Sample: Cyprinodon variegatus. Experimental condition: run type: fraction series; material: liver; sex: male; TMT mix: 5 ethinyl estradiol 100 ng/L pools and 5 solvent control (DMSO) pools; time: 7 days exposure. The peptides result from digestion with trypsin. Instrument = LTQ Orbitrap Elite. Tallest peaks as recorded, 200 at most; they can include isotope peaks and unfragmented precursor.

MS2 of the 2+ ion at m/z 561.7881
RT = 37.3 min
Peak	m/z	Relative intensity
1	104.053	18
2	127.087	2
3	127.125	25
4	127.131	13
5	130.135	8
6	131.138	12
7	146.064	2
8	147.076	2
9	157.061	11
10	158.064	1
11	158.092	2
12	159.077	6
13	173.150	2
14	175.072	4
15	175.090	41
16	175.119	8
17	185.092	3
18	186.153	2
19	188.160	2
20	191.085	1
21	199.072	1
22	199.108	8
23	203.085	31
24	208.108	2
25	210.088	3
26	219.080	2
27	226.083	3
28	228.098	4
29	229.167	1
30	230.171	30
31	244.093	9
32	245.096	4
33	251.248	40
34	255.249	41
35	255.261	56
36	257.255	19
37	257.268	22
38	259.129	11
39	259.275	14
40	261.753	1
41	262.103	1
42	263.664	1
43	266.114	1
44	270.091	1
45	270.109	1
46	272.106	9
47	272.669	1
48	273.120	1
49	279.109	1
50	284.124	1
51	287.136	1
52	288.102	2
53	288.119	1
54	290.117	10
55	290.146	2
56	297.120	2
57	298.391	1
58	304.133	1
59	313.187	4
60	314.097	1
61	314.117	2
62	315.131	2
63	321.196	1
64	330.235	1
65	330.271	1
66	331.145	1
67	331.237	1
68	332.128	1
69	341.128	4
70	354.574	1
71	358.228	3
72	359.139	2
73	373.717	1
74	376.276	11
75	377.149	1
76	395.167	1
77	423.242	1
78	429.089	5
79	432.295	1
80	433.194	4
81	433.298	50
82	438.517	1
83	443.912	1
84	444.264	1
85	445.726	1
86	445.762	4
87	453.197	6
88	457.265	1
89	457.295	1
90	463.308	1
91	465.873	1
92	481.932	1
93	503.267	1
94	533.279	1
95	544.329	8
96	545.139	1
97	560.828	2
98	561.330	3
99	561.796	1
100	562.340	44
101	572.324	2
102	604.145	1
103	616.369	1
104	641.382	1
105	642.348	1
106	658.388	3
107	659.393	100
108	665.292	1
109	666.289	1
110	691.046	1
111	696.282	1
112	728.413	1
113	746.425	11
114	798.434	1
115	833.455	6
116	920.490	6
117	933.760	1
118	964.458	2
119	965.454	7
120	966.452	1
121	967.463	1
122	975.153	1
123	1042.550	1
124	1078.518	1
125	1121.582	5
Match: MASSSPEGK(+229.16) (confidence 99%)
Modifications: a TMT 6/10/11-plex tag on K9
Monoisotopic mass: 1121.5590 Da
Error: +2.4 ppm
Share of listed intensity explained: 52%
Bond coverage: 6 of 8
Protein's organism: Cyprinodon variegatus
Labelled peaks: 659.393 (y4), 433.298 (y2), 175.090 (a2), 203.085 (b2), 230.171 (cleaved tag), 127.125 (reporter), 104.053 (Imm-M), 127.131 (reporter), 131.138 (reporter), 157.061 (int(SS-18)), 376.276 (y1), 746.425 (y5), 290.117 (b3), 272.106 (b3-18), 244.093 (int(SSS-18)), 544.329 (y3-18), 130.135 (reporter), 159.077 (int(AS)), 920.490 (y7), 833.455 (y6), 245.096 (int(SSS-18) M+1), 175.072 (int(SS)), 185.092 (int(SP)), 147.076 (int(SS-28)), 359.139 (b4-18), 158.064 (int(SS-18) M+1), 284.124 (int(PEG)), 321.196 (y4-18^2+), 262.103 (int(SSS)), 266.114 (int(PEG-18)), 728.413 (y5-18), 373.717 (y5^2+), 641.382 (y4-18), 377.149 (b4)